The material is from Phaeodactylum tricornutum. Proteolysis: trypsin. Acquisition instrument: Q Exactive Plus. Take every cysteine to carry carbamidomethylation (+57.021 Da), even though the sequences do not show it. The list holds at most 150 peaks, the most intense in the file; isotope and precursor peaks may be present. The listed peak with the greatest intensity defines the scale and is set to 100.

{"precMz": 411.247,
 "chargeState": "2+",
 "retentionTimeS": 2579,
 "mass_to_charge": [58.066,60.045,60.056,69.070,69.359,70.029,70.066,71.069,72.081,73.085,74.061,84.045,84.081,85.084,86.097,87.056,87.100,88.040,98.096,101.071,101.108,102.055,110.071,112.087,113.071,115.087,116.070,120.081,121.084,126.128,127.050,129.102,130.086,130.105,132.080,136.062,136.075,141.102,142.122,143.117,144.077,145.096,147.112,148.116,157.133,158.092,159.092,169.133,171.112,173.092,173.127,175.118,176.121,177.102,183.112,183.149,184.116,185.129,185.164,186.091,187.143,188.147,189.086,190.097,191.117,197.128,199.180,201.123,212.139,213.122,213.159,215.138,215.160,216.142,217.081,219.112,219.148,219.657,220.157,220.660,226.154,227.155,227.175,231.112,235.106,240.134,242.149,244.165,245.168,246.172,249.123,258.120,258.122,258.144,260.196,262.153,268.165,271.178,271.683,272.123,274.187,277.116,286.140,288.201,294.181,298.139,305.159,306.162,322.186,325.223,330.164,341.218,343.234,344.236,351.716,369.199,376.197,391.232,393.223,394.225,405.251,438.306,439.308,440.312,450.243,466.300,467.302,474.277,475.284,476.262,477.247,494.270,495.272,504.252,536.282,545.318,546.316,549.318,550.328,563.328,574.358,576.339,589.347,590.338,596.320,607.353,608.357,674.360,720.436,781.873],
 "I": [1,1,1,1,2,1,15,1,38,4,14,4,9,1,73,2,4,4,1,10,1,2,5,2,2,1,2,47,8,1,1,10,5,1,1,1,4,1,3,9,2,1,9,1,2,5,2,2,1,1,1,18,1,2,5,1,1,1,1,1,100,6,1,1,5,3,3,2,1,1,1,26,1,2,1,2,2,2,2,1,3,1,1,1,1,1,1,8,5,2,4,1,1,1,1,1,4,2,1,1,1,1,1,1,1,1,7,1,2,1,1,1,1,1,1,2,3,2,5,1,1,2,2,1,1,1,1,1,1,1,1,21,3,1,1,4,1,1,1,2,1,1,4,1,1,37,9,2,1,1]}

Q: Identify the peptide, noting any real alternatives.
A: TLLTAFR
Estimated probability: 0.98

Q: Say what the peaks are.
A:
m/z 175.118: y1
m/z 322.186: y2
m/z 393.223: y3
m/z 494.270: y4
m/z 607.353: y5
m/z 720.436: y6
m/z 215.138: b2
m/z 158.092: y1-17
m/z 305.159: y2-17
m/z 376.197: y3-17
m/z 476.262: y4-18
m/z 477.247: y4-17
m/z 589.347: y5-18
m/z 351.716: y6-18^2
m/z 197.128: b2-18
m/z 74.061: a1
m/z 187.143: a2
m/z 145.096: internal TA-28
m/z 173.092: internal TA
m/z 191.117: internal AF-28
m/z 199.180: internal LL-28
m/z 219.112: internal AF
m/z 227.175: internal LL
m/z 86.097: imm. L/I
m/z 112.087: imm. R-17
m/z 120.081: imm. F
m/z 87.100: imm. L/I+i
m/z 121.084: imm. F+i
m/z 176.121: y1+i
m/z 188.147: a2+i
m/z 216.142: b2+i
m/z 306.162: y2-17+i
m/z 394.225: y3+i
m/z 495.272: y4+i
m/z 608.357: y5+i

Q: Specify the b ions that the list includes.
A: b2.

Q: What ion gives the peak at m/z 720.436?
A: mz=720.436; ion=y6; description=the last 6 residues (LLTAFR), charge 1+

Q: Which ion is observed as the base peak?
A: m/z 187.143 is labelled a2, which refers to the first 2 residues (TL), charge 1+, minus CO.